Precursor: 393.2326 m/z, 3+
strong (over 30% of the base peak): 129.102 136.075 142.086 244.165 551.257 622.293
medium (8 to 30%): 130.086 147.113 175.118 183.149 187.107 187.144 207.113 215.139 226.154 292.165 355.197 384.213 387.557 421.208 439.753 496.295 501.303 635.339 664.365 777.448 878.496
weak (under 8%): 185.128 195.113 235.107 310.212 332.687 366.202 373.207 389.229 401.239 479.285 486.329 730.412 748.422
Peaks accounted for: 147.113 is y1, 244.165 is y2, 373.207 is y3, 187.107 is y3^2, 501.303 is y4, 664.365 is y5, 332.687 is y5^2, 777.448 is y6, 389.229 is y6^2, 878.496 is y7, 439.753 is y7^2, 496.295 is y8^2, 401.239 is b3, 129.102 is y1-18, 130.086 is y1-17, 226.154 is y2-18, 355.197 is y3-18, 142.086 is b2-17^2, 384.213 is b3-17, 387.557 is prec-17^3, 187.144 is IT-28 internal, 215.139 is IT internal, 292.165 is YK internal, 421.208 is YKE internal, 136.075 is imm(Y)
Proposed sequence: K(+58.01)ITIYKEPK (more likely than not, 75%); else another sequence or form (less likely, 25%)
Neutral mass: 1176.676 Da

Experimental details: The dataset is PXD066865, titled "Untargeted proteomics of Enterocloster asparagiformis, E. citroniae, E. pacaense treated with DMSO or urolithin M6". Proteins were proteolysed with trypsin. Spectra from Orbitrap Fusion.